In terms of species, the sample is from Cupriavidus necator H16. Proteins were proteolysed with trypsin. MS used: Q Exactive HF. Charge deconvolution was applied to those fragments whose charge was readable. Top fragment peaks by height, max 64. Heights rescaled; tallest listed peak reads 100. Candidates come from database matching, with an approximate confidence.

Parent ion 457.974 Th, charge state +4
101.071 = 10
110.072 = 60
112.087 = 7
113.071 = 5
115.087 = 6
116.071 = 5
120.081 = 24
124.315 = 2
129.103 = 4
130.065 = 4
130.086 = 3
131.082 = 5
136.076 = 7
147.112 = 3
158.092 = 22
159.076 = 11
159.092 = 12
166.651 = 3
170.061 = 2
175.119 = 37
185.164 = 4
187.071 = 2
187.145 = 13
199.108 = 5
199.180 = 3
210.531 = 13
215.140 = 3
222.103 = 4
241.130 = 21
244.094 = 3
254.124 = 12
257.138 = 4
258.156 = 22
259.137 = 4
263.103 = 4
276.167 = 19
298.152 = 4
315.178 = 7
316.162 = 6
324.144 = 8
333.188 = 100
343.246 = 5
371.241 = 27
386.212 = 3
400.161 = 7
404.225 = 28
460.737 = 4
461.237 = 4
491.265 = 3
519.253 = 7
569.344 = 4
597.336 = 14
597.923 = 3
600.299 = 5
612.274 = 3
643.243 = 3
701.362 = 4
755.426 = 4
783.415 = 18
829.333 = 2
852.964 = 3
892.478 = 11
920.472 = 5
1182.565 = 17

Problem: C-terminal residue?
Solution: Arginine, written R.

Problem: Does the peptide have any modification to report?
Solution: No reportable modification.

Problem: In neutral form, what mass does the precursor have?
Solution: Result 1827.867 Da; calc: (m/z − 1.00728) × 4.

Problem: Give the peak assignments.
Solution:
| m/z | ion |
|---|---|
| 175.119 | y1 |
| 276.167 | y2 |
| 333.188 | y3 |
| 404.225 | y4 |
| 519.253 | y5 |
| 258.156 | b2 |
| 371.241 | b3 |
| 597.336 | b5 |
| 783.415 | b6 |
| 920.472 | b7 |
| 460.737 | b7^2+ |
| 1182.565 | b9 |
| 158.092 | y1-NH3 |
| 259.137 | y2-NH3 |
| 315.178 | y3-H2O |
| 316.162 | y3-NH3 |
| 386.212 | y4-H2O |
| 241.130 | b2-NH3 |
| 343.246 | a3 |
| 569.344 | a5 |
| 892.478 | a7 |
| 131.082 | int. GT-CO |
| 159.076 | int. GT |
| 187.071 | int. DA |
| 244.094 | int. DQ |
| 263.103 | int. FD |
| 324.144 | int. WH |
| 400.161 | int. HFD |
| 101.071 | imm Q |
| 110.072 | imm H |
| 112.087 | imm R-NH3 |
| 120.081 | imm F |
| 159.092 | imm W |
| 461.237 | b7^2+ iso1 |

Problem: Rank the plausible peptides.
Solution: {"TRLPEWHFDQDAGTR": 0.99}

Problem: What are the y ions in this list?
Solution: y1, y2, y3, y4 and y5.

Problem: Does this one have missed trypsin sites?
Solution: 1, located after R2.